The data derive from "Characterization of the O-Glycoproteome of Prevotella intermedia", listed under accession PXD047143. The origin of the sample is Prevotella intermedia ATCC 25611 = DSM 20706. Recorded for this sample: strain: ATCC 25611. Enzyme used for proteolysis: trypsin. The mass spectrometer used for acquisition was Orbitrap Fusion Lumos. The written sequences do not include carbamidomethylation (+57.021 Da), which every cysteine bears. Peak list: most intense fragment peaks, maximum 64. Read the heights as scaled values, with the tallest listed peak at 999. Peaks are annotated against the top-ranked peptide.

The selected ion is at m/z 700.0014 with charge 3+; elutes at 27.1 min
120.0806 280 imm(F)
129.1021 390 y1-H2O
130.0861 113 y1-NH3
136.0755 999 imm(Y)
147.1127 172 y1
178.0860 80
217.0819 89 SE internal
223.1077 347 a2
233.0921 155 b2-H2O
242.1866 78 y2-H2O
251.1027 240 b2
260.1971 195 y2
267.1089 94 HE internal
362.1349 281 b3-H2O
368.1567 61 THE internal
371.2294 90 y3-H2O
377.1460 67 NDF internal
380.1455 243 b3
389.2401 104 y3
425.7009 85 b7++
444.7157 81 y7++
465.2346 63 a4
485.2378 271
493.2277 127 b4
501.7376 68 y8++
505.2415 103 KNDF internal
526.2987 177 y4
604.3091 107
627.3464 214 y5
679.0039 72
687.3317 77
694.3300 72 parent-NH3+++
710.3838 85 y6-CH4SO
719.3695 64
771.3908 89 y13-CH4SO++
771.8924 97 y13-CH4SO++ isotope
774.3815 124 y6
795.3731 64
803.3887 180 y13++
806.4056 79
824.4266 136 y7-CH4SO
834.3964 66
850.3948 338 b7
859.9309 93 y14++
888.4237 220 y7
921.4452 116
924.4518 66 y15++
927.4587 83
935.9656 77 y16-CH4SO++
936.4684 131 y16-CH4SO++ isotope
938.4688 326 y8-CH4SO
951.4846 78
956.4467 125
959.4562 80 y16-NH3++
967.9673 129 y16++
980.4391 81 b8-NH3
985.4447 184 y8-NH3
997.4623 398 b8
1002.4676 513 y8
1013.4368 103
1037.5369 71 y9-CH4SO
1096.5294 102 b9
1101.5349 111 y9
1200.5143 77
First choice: YSEIKNDFVNNM[Oxidation]THELK
Confidence: 0.99
Other candidates: nothing close
PTMs: oxidation on M12 | Calculated mass: 2096.9837 Da | Bonds covered: 14 of 16 | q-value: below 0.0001